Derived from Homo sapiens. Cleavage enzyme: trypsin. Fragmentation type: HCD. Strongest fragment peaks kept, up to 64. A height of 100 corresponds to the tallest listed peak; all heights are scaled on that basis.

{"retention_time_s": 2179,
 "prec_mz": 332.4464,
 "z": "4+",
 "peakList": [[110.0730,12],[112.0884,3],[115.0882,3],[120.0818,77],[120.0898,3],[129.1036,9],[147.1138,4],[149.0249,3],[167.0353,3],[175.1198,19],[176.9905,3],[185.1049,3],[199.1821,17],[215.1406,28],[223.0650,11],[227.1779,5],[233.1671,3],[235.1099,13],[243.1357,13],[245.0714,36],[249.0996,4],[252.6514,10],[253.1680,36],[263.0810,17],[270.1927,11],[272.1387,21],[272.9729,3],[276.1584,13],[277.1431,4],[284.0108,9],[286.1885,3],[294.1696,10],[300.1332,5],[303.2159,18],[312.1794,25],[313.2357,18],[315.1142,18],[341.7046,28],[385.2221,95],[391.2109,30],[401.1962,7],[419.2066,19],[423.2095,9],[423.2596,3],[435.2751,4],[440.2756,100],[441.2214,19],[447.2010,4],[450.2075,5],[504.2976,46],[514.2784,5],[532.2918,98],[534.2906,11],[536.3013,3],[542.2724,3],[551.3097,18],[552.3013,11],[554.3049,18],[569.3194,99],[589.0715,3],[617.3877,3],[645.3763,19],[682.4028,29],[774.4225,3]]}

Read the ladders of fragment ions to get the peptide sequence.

The precursor at m/z 332.4464 with charge 4+ has a neutral mass of 1325.756 Da.

y series from the C-terminal end, starting value H2O + H+ (19.018):
y1 147.1138: +128.0960 = K
y2 303.2159: +156.1021 = R
y3 440.2756: +137.0597 = H
y4 569.3194: +129.0438 = E
y5 682.4028: +113.0834 = L/I
MH+ exceeds the last y ion by 644.36, corresponding to an open gap

Take a proton (1.007) as the start and read the b series from the N-terminus:
b2 270.1927: +269.1854 = tentatively L/I + R, order unknown
b3 385.2221: +115.0294 = D
b4 532.2918: +147.0697 = F
b5 645.3763: +113.0845 = L/I

These steps get as far as [269.1854 Da]DFLLEHRK, leaving the gaps open. L is written for L/I.

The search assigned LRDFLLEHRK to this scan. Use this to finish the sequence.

Gap 269.1854 -> LR (269.185)
Whole peptide: calculated 1325.757 Da, measured 1325.756.

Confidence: secure
Identified fragments: 147.1138 -> y1, 303.2159 -> y2, 440.2756 -> y3, 569.3194 -> y4, 682.4028 -> y5, 341.7046 -> y5^2+, 270.1927 -> b2, 385.2221 -> b3, 532.2918 -> b4, 645.3763 -> b5, 129.1036 -> y1-18, 286.1885 -> y2-17, 551.3097 -> y4-18, 276.1584 -> y4-18^2+, 253.1680 -> b2-17, 514.2784 -> b4-18, 504.2976 -> a4, 199.1821 -> int(LL-28), 215.1406 -> int(LE-28), 227.1779 -> int(LL), 243.1357 -> int(LE), 272.1387 -> int(RD), 294.1696 -> int(HR), 419.2066 -> int(RDF), 423.2095 -> int(EHR), 536.3013 -> int(LEHR), 110.0730 -> immonium H, 112.0884 -> immonium R-17, 120.0818 -> immonium F